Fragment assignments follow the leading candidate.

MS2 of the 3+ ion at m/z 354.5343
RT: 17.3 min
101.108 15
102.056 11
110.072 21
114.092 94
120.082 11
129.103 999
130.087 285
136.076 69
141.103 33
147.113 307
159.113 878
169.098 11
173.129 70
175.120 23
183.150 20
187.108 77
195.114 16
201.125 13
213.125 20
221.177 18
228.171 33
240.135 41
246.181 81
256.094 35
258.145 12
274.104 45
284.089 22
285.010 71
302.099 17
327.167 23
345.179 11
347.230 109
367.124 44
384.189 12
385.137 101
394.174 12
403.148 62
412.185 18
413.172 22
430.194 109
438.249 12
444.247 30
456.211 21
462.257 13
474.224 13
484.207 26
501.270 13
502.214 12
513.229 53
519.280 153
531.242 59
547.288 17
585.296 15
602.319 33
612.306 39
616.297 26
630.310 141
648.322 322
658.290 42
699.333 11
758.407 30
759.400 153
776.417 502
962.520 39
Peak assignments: 147.113 y1 +K; 246.181 y2 +V; 347.230 y3 +T; 462.257 y4 +D; 519.280 y5 +G; 648.322 y6 +E; 776.417 y7 +K; 438.249 y8²⁺ +V; 962.520 y9 +S; 187.108 b2 +VS; 129.103 y1-H2O; 130.087 y1-NH3; 228.171 y2-H2O; 444.247 y4-H2O; 501.270 y5-H2O; 630.310 y6-H2O; 758.407 y7-H2O; 169.098 b2-H2O; 159.113 a2; 173.129 int(TV-CO); 201.125 int(TV); 240.135 int(KE-H2O); 256.094 int(GDT-H2O); 258.145 int(KE); 274.104 int(GDT); 284.089 int(EGD-H2O); 302.099 int(EGD); 403.148 int(EGDT); 430.194 int(KEGD); 101.108 immonium K; 102.056 immonium E
Top candidate: VSVKEGDTVK, confident, 99%
Precursor error: +4.4 ppm
Share of listed intensity explained: 79%
Bonds covered: 9 of 9
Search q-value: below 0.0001
Protein: Efflux RND transporter periplasmic adaptor subunit (FUT82_12195, A0A0B7GRZ7)
Residues: 85-94

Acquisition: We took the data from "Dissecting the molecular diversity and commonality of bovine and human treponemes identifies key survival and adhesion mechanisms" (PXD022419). The sample: material: cell pellet. enzyme=trypsin. MS/MS acquired on Q Exactive.